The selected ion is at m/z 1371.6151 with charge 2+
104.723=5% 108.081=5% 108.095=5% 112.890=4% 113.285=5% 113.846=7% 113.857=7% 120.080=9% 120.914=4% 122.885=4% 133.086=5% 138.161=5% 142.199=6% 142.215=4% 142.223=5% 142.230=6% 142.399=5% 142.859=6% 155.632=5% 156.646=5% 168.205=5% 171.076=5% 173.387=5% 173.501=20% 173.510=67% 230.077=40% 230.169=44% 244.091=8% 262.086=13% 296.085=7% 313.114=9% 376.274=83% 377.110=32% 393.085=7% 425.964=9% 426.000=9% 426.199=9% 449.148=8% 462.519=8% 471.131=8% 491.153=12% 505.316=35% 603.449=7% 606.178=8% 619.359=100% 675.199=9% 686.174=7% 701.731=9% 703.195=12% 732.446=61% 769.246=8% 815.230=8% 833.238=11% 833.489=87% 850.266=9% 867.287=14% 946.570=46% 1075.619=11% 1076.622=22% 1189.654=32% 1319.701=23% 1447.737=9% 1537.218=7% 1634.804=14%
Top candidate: DNM(ox)NDNFLEGEEENELTLNEK(tmt)
Est. probability: 0.99
Molecular formula: C110[13C]4H177N28[15N]O47S; Monoisotopic mass: 2741.2177 Da; Error: -0.7 ppm; Intensity explained: 63%; Bond coverage: 14 of 20; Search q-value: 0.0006; From protein: Secretogranin-1 (CHGB, P05060); Protein's organism: Homo sapiens; Measured neutral mass: 2741.216 Da
Labelled peaks: [(619.359, "y_3"), (833.489, "y_5"), (376.274, "y_1"), (732.446, "y_4"), (946.570, "y_6"), (230.169, "cleaved tag"), (230.077, "b_2"), (505.316, "y_2"), (1189.654, "y_8"), (377.110, "b_3"), (867.287, "b_7"), (262.086, "int NM(ox)"), (703.195, "b_6-NH3"), (491.153, "b_4"), (1075.619, "y_7"), (120.080, "immonium F"), (850.266, "b_7-NH3"), (1447.737, "y_10"), (313.114, "b_3-CH4SO"), (606.178, "b_5"), (244.091, "int EN")]

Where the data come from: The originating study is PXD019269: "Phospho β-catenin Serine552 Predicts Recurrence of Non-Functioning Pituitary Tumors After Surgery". The sample under study is from Homo sapiens. Experimental condition: material: pituitary tumour tissue; clinical group: non-functioning pituitary tumour; extract: TiO2 phosphopeptide enrichment; tmt channels: non-invasive/non-recurrent (126), invasive (127, 129), recurrent (130); fraction: bRPLC fraction 12. The protease here was trypsin. Acquisition details: instrument LTQ Orbitrap, fragmentation HCD.